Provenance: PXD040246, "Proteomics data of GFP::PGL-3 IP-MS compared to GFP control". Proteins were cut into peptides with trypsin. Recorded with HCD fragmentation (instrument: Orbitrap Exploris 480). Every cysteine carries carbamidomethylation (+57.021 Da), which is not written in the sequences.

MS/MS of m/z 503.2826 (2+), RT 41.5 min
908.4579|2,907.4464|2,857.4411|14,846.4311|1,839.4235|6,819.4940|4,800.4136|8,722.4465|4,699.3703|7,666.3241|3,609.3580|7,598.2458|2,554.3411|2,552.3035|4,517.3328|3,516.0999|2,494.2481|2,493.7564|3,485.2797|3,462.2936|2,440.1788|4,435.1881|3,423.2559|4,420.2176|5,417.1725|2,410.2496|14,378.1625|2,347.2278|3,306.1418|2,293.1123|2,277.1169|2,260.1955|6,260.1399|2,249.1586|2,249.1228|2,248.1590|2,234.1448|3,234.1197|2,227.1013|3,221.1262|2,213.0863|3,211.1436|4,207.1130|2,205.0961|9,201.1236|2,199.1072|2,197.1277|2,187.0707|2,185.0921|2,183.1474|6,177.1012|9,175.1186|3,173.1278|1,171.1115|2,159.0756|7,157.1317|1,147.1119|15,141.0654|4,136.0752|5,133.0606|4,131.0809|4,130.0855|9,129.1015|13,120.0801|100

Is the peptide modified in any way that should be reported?
No, there is none to report.

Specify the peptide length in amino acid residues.
The peptide is 9 residues long.

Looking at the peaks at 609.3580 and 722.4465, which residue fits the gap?
Peak-to-peak difference 113.0885; matches leucine or isoleucine (L/I), residue mass 113.0841.

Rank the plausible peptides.
ADPLFTITK
Assignment confidence: 99%

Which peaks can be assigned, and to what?
147.1119 = y(1); 248.1590 = y(2); 462.2936 = y(4); 609.3580 = y(5); 722.4465 = y(6); 819.4940 = y(7); 410.2496 = y(7) 2+; 187.0707 = b(2); 129.1015 = y(1)-H2O; 130.0855 = y(1)-NH3; 159.0756 = a(2); 183.1474 = int. PL-CO; 185.0921 = int. DP-CO; 211.1436 = int. PL; 213.0863 = int. DP; 221.1262 = int. FT-CO; 249.1228 = int. FT; 120.0801 = imm. F

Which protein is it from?
Protein tyrosine phosphatase-like protein egg-3 (egg-3, Q20402), residues 389 to 397.

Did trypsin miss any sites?
No, none.